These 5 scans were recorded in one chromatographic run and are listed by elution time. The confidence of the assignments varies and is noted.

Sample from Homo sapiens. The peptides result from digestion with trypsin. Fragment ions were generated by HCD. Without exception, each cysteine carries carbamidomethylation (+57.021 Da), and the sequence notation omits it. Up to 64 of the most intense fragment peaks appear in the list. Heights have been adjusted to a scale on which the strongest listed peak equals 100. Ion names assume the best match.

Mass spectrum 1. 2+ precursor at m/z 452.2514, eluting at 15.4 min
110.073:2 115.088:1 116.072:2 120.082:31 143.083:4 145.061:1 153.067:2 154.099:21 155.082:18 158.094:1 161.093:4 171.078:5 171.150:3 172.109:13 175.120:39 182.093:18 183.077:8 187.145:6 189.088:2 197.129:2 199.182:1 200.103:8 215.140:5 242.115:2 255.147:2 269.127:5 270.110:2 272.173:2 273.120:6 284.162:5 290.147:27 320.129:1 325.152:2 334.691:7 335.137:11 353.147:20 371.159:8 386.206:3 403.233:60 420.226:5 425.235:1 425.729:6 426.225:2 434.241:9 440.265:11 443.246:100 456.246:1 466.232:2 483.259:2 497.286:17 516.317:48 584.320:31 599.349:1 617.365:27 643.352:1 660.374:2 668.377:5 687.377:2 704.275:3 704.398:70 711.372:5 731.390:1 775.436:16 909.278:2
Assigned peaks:
y1	175.120
y2	290.147
y3	403.233
y4	516.317
y5	617.365
y6	704.398
y7	775.436
b2	200.103
y1-NH3	158.094
y2-NH3	273.120
y3-NH3	386.206
y5-H2O	599.349
y6-NH3	687.377
b2-H2O	182.093
b2-NH3	183.077
b3-H2O	269.127
b3-NH3	270.110
b4-NH3	371.159
b5-H2O	483.259
b7-H2O	711.372
a2	172.109
prec-H2O++	443.246
internal ST-CO	161.093
internal ST-H2O	171.078
internal TL-CO	187.145
internal ST	189.088
internal TL-H2O	197.129
internal TL	215.140
Proposed sequence: QASTLIDR, 0.99

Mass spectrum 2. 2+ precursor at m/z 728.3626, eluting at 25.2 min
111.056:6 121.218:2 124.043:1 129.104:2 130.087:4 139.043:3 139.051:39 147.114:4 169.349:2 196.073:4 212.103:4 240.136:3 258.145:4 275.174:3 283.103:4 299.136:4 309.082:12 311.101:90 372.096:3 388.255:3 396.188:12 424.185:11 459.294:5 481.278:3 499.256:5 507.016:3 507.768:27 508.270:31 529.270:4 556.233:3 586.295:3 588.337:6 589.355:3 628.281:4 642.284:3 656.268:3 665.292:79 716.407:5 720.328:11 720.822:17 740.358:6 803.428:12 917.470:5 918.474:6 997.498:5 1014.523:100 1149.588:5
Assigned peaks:
y1	147.114
y2	275.174
y3	388.255
y4	459.294
y5	588.337
y7	803.428
y8	917.470
y9	1014.523
y9++	507.768
y1-H2O	129.104
y1-NH3	130.087
y2-NH3	258.145
y9-NH3	997.498
y9-NH3++	499.256
b2-H2O	139.051
b3-H2O	196.073
b4-H2O	311.101
b5-H2O	424.185
internal PN	212.103
internal PNS	299.136
y9++ iso1	508.270
y8 iso1	918.474
Proposed sequence: [Acetyl]-GGGDLPNSQEALQK, 0.99

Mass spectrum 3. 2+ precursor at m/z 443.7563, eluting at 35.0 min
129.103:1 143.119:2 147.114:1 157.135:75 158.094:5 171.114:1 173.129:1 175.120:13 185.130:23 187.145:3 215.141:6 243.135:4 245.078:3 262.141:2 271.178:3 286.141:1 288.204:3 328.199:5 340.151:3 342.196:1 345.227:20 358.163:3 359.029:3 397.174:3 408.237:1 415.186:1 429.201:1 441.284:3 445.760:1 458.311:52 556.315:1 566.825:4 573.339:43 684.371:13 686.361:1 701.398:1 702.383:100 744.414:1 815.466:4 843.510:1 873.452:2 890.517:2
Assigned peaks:
y1	175.120
y2	288.204
y3	345.227
y4	458.311
y5	573.339
y6	702.383
y7	815.466
y7++	408.237
b2	185.130
b4	429.201
y1-NH3	158.094
y2-NH3	271.178
y3-NH3	328.199
y4-NH3	441.284
y5-NH3	556.315
y6-H2O	684.371
a2	157.135
internal LG-CO	143.119
internal LG	171.114
internal LQ[Deamidated]-CO	215.141
internal LQ[Deamidated]	243.135
internal Q[Deamidated]D	245.078
internal DLG	286.141
internal LQ[Deamidated]D	358.163
internal Q[Deamidated]DLG	415.186
Proposed sequence: ALQ[Deamidated]DLGLR, 0.99

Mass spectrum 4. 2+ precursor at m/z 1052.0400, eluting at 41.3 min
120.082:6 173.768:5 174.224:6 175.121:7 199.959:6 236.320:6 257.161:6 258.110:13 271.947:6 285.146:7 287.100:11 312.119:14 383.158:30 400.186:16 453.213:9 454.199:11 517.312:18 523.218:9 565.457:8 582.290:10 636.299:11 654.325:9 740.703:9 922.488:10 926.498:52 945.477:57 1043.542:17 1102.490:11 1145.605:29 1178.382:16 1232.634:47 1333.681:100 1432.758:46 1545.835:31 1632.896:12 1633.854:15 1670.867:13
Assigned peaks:
y1	175.121
y5	517.312
y9	945.477
y11	1145.605
y12	1232.634
y13	1333.681
y14	1432.758
y15	1545.835
y16	1632.896
b2	258.110
b4	400.186
y2-NH3	257.161
b3-NH3	312.119
b4-NH3	383.158
b5-H2O	453.213
b5-NH3	454.199
b7-NH3	654.325
prec-NH3++	1043.542
Proposed sequence: QEAAASLVTSTVGQQN[Deamidated]GSVVR, 0.80 / QEAAASLVTSTVGQ[Deamidated]QNGSVVR, 0.05 / none of these, 0.15
Same sequence; the site is what is uncertain.

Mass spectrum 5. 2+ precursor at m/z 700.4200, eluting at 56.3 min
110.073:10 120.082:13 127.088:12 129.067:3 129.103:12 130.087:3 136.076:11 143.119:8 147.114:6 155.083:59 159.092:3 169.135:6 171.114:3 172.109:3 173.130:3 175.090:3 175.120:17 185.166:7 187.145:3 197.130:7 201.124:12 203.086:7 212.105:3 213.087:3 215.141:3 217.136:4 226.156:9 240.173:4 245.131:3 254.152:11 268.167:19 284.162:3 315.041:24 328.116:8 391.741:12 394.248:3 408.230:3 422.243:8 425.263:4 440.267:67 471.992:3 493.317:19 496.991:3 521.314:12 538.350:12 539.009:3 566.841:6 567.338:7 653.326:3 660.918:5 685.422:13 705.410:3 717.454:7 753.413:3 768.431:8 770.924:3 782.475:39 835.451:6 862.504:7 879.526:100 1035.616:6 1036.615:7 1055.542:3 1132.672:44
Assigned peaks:
y1	175.120
y3	425.263
y4	538.350
y5	685.422
y6	782.475
y6++	391.741
y7	879.526
y7++	440.267
y9	1035.616
y10	1132.672
y10++	566.841
b2	155.083
b3	268.167
b5	422.243
b6	521.314
y7-NH3	862.504
a2	127.088
a3	240.173
a5	394.248
a6	493.317
internal GL-CO	143.119
internal VP-CO	169.135
internal GL	171.114
internal VP	197.130
internal PF-CO	217.136
internal PF	245.131
internal PGV	254.152
internal PPFLLH	705.410
imm. H	110.073
imm. F	120.082
y10++ iso1	567.338
y9 iso1	1036.615
Proposed sequence: PGLPGVPPFLLHR, 0.99